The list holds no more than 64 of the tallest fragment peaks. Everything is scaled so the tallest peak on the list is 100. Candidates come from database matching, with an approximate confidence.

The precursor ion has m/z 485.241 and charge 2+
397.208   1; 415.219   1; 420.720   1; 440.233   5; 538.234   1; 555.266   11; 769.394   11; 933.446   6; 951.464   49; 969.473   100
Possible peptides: {"EAK(+86.04)DQHR": 0.90}
Mods: hydroxyisobutyrylation on K3
Elemental formula: C39H64N14O15
Intensity explained: 70%
Bonds covered: 4 of 6
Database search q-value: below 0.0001
From protein: Glucosidase 2 subunit beta (Prkcsh, O08795)
Taxon: Mus musculus
Observed mass: 968.467 Da
Residues whose order the peaks leave open: Q5-R7
Matched peaks:
ion	m/z
y3	440.233
y4	555.266
y5	769.394
y6++	420.720
b3	415.219
y4-NH3	538.234
b3-H2O	397.208
parent	969.473

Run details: Taxon: Mus musculus. Conditions of this sample: material: kidney. Enzyme: trypsin. Data acquired on timsTOF Pro. Note that fragments of known charge are reported as if singly charged.